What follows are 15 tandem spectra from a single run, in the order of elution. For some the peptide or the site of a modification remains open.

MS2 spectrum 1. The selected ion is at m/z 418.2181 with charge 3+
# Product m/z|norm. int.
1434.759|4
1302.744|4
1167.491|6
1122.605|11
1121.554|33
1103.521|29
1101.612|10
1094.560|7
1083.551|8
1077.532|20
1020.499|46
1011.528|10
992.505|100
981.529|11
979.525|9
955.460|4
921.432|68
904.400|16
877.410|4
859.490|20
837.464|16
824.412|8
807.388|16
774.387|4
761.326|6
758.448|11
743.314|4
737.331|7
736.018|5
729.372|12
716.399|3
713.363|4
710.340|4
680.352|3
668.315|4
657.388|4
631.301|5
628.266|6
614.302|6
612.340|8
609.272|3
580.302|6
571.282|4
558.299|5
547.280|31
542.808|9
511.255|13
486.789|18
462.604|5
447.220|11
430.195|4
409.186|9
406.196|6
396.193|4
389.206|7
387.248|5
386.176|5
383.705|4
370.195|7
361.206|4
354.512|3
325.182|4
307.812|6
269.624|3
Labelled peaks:
m/z 716.40: y6
m/z 558.30: y9^2
m/z 409.19: b3
m/z 807.39: b6
m/z 921.43: b7
m/z 1020.50: b8
m/z 1121.55: b9
m/z 904.40: b7-NH3
m/z 1103.52: b9-H2O
m/z 992.51: a8
Match: HRDQNRNVTL 85%; anything else 15%
Modifications: none; Calculated mass: 1251.6432 Da; Protein: Amyloid beta precursor protein binding family B member 1 (APBB1, O00213); Neutral mass: 1251.632 Da; Stretches of unproven order: R2-D3, N5-R6

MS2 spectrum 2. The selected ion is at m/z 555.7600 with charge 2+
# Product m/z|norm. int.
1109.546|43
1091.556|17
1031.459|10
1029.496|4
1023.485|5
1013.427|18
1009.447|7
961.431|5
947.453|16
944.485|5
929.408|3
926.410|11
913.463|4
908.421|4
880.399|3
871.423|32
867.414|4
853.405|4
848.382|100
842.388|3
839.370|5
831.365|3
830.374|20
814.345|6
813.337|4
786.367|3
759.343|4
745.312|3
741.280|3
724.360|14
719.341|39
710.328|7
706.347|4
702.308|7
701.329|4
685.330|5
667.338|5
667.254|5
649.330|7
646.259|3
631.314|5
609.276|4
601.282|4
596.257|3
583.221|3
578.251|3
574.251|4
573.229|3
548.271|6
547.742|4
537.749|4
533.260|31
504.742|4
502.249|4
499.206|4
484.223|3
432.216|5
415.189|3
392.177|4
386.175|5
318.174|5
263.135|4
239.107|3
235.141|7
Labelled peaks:
m/z 263.14: y2
m/z 392.18: y3
m/z 667.34: y5
m/z 724.36: y6
m/z 839.37: y7
m/z 926.41: y8
m/z 1013.43: y9
m/z 719.34: b7
m/z 848.38: b8
m/z 961.43: b9
m/z 502.25: y4-H2O
m/z 649.33: y5-H2O
m/z 706.35: y6-H2O
m/z 908.42: y8-H2O
m/z 573.23: b6-H2O
m/z 701.33: b7-H2O
m/z 702.31: b7-NH3
m/z 830.37: b8-H2O
m/z 831.37: b8-NH3
Match: PSSDGFKEIM 98%
Modifications: none; Calculated mass: 1109.5063 Da; Protein: ADAMTS-like protein 3 (ADAMTSL3, P82987); Neutral mass: 1109.505 Da; Stretches of unproven order: F6-K7
Probably mixed in: THFGGGKTTGF, 2+, precursor 555.27. Ions: b2 239.11, b3 386.18, b7 685.33, b8 786.37, y9 871.42

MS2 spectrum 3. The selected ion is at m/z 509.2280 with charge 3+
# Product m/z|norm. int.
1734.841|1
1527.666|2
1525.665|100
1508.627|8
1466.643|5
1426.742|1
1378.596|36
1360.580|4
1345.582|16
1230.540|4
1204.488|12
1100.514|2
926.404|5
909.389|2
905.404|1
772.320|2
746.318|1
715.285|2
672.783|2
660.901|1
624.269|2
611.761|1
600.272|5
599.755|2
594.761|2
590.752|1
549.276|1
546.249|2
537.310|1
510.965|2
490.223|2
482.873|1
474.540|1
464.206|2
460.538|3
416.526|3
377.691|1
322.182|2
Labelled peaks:
m/z 322.18: y2
m/z 600.27: y4
m/z 715.29: y5
m/z 772.32: y6
m/z 546.25: y8^2
m/z 624.27: y9^2
m/z 416.53: y9^3
m/z 377.69: b5^2
m/z 926.40: b7
m/z 1204.49: b9
m/z 1360.58: b10
m/z 1230.54: y9-NH3
m/z 1345.58: y10-NH3
m/z 672.78: y10-H2O^2
m/z 909.39: b7-NH3
m/z 1525.67: parent
Match: YDRYRGDYDRF 98%
Modifications: none; Calculated mass: 1524.6746 Da; Protein: Heterogeneous nuclear ribonucleoprotein U-like protein 2 (HNRNPUL2, Q1KMD3); Neutral mass: 1524.662 Da; Stretches of unproven order: Y1-D2, Y4-R5, Y8-D9

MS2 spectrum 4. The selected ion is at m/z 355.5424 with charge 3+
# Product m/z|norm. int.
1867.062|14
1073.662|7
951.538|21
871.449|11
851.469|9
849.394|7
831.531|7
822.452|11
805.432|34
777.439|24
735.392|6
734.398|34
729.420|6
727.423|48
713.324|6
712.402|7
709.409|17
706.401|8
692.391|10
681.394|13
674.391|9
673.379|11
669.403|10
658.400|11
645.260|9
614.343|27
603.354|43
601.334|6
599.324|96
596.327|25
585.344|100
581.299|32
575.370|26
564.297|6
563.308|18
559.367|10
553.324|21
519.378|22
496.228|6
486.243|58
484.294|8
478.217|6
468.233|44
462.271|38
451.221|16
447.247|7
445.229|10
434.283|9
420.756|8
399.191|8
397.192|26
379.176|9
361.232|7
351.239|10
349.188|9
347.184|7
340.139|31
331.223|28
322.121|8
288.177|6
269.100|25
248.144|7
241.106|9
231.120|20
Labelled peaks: nothing assigned
Match: unidentified
Neutral mass: 1063.605 Da

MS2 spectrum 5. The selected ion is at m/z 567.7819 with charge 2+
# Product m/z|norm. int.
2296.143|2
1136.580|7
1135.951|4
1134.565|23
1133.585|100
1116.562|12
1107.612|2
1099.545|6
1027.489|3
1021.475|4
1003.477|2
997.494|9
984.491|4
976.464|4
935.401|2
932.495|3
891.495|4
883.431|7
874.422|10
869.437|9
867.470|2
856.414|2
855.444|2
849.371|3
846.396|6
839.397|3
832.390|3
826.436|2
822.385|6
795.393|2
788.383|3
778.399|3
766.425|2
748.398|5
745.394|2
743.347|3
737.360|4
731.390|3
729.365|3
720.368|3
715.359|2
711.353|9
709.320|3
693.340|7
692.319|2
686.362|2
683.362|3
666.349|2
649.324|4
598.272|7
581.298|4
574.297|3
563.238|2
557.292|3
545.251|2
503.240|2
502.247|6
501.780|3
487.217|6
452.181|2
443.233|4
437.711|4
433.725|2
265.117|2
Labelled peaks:
m/z 766.43: y6
m/z 869.44: y7
m/z 997.49: y8
m/z 598.27: b5
m/z 711.35: b6
m/z 874.42: b7
m/z 437.71: b7^2
m/z 1003.48: b8
m/z 693.34: b6-H2O
m/z 856.41: b7-H2O
m/z 683.36: a6
m/z 1134.57: parent
Match: HQCTKLYEL 99%
Modifications: none; Calculated mass: 1133.5539 Da; Protein: Ectoderm-neural cortex protein 1 (ENC1, O14682); Neutral mass: 1133.549 Da; Stretches of unproven order: T4-K5

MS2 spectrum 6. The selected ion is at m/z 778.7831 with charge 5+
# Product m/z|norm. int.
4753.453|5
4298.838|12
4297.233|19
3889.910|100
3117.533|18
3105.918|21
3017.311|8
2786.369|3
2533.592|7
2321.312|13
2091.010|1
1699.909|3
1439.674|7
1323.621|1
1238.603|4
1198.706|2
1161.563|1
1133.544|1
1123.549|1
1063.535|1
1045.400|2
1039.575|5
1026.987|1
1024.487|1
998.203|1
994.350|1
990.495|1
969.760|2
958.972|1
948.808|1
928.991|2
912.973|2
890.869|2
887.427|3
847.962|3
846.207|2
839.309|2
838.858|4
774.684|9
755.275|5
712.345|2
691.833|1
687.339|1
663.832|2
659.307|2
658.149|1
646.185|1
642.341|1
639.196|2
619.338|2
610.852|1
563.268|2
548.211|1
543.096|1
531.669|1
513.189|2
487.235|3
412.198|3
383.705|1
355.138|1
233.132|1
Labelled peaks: nothing assigned
Match: no confident match
Neutral mass: 3888.879 Da

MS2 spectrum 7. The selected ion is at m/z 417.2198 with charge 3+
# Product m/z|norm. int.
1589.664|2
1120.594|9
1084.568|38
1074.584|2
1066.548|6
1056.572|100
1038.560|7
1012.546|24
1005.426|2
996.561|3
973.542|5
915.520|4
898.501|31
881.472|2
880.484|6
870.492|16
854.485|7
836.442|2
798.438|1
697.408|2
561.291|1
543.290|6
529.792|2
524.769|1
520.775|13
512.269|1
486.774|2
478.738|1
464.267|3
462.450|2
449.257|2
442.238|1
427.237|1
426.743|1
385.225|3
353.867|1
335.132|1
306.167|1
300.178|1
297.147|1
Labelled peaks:
m/z 1120.59: y9
m/z 543.29: b4
m/z 385.23: b6^2
m/z 898.50: b7
m/z 1084.57: b9
m/z 880.48: b7-H2O
m/z 881.47: b7-NH3
m/z 1066.55: b9-H2O
m/z 870.49: a7
m/z 1056.57: a9
Match: ETRRLLEDAF 85%; anything else 15%
Modifications: none; Calculated mass: 1248.6463 Da; Protein: Probable ATP-dependent RNA helicase DHX34 (DHX34, Q14147); Neutral mass: 1248.638 Da; Stretches of unproven order: T2-R4, D8-A9

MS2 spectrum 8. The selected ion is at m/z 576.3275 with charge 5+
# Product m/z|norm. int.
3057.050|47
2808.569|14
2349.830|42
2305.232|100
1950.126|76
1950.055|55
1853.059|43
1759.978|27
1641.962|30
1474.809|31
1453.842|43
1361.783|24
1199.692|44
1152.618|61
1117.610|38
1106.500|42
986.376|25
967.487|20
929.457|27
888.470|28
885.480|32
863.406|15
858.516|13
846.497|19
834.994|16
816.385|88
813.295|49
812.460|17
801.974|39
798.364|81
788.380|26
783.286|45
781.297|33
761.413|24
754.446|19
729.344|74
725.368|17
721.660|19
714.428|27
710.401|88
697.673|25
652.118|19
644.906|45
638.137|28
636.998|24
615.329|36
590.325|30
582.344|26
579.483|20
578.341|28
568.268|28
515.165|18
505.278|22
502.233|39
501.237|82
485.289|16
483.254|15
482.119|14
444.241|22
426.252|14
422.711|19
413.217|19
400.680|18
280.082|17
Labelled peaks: nothing assigned
Match: no reliable match
Neutral mass: 2876.601 Da

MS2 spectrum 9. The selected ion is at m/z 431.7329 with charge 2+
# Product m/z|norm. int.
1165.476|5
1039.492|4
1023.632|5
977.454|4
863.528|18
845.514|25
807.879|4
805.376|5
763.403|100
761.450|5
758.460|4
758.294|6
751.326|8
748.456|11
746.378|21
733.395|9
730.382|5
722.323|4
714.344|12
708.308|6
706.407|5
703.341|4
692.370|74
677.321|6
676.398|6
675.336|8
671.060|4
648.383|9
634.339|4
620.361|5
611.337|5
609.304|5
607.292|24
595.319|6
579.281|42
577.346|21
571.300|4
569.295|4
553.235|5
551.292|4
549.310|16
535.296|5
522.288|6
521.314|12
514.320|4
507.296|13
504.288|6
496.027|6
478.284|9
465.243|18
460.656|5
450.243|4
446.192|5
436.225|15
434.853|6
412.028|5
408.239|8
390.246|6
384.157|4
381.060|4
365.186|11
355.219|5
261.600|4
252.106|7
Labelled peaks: nothing assigned
Match: no confident match
Neutral mass: 861.451 Da

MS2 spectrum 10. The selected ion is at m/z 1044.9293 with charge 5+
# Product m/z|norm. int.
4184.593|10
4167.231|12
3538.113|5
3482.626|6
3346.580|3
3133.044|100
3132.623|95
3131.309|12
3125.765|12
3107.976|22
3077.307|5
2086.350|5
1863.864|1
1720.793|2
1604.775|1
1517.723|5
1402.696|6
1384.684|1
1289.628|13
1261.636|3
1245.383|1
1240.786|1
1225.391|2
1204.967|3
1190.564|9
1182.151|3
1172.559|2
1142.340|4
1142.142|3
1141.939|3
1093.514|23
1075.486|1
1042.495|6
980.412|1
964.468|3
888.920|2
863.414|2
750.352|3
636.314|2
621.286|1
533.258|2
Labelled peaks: nothing assigned
Match: unidentified
Neutral mass: 5219.610 Da

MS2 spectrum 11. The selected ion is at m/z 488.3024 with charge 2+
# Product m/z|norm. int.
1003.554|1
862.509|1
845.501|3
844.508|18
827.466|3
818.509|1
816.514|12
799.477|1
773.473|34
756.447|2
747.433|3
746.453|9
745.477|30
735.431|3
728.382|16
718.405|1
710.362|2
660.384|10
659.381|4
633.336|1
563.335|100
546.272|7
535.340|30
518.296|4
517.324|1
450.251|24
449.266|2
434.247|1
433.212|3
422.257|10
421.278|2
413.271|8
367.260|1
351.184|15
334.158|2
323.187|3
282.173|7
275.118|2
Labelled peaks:
m/z 413.27: y4
m/z 351.18: b3
m/z 450.25: b4
m/z 563.34: b5
m/z 282.17: b5^2
m/z 660.38: b6
m/z 773.47: b7
m/z 844.51: b8
m/z 334.16: b3-NH3
m/z 756.45: b7-NH3
m/z 827.47: b8-NH3
m/z 323.19: a3
m/z 422.26: a4
m/z 535.34: a5
m/z 745.48: a7
m/z 816.51: a8
m/z 845.50: b8+i
Match: RGHVLPLAL 95%
Modifications: none; Calculated mass: 974.6025 Da; Protein: Pumilio homolog 2 (PUM2, Q8TB72); Neutral mass: 974.590 Da; Stretches of unproven order: R1-H3

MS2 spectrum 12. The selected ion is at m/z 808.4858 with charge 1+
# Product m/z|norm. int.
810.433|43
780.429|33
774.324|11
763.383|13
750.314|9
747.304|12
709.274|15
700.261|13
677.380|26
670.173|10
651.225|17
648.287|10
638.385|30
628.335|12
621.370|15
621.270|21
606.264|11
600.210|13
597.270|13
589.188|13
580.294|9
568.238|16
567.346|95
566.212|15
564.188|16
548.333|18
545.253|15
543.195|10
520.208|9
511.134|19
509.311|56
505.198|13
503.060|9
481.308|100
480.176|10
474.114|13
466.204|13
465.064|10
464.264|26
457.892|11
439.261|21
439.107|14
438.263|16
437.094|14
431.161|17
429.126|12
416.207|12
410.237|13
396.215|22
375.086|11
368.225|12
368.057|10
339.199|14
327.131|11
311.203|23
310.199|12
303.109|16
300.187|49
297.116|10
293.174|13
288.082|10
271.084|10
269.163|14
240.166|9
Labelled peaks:
m/z 300.19: y3
m/z 567.35: y6
m/z 638.39: y7
m/z 339.20: b4
m/z 396.22: b5
m/z 509.31: b6
m/z 677.38: b8
m/z 311.20: a4
m/z 368.23: a5
m/z 481.31: a6
Match: AVAPGIPAL 90%
Modifications: none; Calculated mass: 807.4854 Da; Protein: Protein FAM118A (FAM118A, Q9NWS6); Neutral mass: 807.479 Da; Stretches of unproven order: A1-V2, P7-A8

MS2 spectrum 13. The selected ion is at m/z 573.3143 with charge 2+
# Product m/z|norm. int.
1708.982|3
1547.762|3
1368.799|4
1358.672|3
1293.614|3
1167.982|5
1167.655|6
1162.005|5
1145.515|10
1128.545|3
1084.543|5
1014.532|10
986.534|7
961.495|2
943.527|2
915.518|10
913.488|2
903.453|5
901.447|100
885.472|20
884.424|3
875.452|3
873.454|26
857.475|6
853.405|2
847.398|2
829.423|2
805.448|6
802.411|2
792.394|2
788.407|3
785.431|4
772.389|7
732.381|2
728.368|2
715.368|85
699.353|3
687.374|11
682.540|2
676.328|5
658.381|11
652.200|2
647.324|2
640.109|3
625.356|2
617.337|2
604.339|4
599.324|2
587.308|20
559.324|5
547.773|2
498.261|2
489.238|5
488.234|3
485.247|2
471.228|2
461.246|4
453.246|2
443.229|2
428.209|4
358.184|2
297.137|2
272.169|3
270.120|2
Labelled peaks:
m/z 559.32: y4
m/z 658.38: y5
m/z 488.23: b4
m/z 587.31: b5
m/z 715.37: b6
m/z 358.18: b6^2
m/z 901.45: b7
m/z 1014.53: b8
m/z 471.23: b4-NH3
m/z 884.42: b7-NH3
m/z 687.37: a6
m/z 873.45: a7
m/z 986.53: a8
Match: TRETVQWLL 90%
Modifications: none; Calculated mass: 1144.6241 Da; Protein: Antigen-presenting glycoprotein CD1d (CD1D, P15813); Neutral mass: 1144.614 Da; Stretches of unproven order: T1-T4

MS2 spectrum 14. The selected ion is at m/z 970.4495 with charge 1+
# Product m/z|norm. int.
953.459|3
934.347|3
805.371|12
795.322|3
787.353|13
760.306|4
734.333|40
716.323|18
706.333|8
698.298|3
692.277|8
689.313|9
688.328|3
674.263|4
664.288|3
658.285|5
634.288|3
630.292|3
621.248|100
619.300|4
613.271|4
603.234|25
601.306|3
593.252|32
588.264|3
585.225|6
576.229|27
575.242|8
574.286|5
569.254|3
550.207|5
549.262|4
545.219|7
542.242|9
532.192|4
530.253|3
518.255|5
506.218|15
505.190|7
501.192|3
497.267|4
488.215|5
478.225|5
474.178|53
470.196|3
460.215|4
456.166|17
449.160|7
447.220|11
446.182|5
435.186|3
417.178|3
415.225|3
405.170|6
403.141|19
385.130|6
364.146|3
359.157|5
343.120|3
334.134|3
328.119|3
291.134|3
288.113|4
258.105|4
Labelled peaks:
m/z 497.27: y4
m/z 288.11: b3
m/z 403.14: b4
m/z 474.18: b5
m/z 621.25: b6
m/z 734.33: b7
m/z 805.37: b8
m/z 385.13: b4-H2O
m/z 456.17: b5-H2O
m/z 603.23: b6-H2O
m/z 716.32: b7-H2O
m/z 787.35: b8-H2O
m/z 446.18: a5
m/z 593.25: a6
m/z 706.33: a7
m/z 258.11: int ADA
m/z 334.13: int DAF
m/z 359.16: int TADA
m/z 405.17: int ADAF
m/z 447.22: int DAFI
Match: DTADAFIAF 95%
Modifications: none; Calculated mass: 969.4444 Da; Protein: TBC1 domain family member 14 (TBC1D14, Q9P2M4); Neutral mass: 969.442 Da; Stretches of unproven order: D1-A3

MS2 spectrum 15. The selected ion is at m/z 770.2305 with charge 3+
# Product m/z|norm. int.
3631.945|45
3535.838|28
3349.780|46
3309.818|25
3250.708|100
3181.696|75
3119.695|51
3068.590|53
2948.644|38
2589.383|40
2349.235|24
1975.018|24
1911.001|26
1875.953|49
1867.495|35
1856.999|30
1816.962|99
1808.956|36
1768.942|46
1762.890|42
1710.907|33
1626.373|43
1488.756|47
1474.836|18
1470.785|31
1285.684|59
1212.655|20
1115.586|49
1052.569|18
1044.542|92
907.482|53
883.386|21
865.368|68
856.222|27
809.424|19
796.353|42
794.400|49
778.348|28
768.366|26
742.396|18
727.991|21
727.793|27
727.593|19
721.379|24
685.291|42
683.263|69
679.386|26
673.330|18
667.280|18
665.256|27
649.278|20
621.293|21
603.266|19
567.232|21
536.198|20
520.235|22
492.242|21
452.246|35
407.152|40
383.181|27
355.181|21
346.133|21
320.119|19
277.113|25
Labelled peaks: nothing assigned
Match: no confident match
Neutral mass: 2307.670 Da

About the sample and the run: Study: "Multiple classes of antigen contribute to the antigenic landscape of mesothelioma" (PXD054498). Species of origin: Homo sapiens. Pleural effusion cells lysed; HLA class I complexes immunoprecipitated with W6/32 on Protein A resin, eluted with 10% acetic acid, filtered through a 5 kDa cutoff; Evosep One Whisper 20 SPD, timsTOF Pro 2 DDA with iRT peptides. Note that the peptides were measured with no protease digestion. Acquisition instrument: Bruker Daltonics timsTOF series.